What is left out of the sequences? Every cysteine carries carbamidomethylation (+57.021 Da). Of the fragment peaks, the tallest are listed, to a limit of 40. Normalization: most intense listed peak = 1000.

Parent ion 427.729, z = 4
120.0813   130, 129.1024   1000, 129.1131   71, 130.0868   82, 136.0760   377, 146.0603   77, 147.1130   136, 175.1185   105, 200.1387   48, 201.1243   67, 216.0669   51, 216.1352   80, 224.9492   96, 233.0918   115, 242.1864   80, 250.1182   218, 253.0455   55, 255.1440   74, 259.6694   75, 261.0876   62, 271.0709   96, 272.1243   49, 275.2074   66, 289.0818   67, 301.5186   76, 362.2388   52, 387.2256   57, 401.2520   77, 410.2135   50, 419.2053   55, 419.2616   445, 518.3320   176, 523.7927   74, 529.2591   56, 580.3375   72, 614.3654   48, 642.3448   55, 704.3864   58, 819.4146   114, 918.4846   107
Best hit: NYDGVLKVDGEVGSKK
ID confidence: 99%
Molecular formula: C74H122N20O26; Explained intensity: 72%; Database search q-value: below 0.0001; Protein's organism: Streptomyces peucetius
Peak annotations: 129.1024 y1-H2O; 419.2616 y4; 136.0760 imm Y; 250.1182 a2; 518.3320 y5; 147.1130 y1; 819.4146 y8; 918.4846 y9; 130.0868 y1-NH3; 242.1864 internal-LK; 216.1352 internal-SK; 401.2520 y4-H2O; 259.6694 y5^2+; 523.7927 y10^2+; 580.3375 y11^2+; 275.2074 y2; 261.0876 b2-NH3; 704.3864 y7; 387.2256 y11^3+; 362.2388 y3; 410.2135 y8^2+; 272.1243 internal-DGV

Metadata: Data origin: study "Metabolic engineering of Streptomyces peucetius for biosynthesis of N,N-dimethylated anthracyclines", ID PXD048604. The biological source of the sample is Streptomyces peucetius subsp. caesius. Protein cleavage by trypsin. Measured on Q Exactive HF (HCD).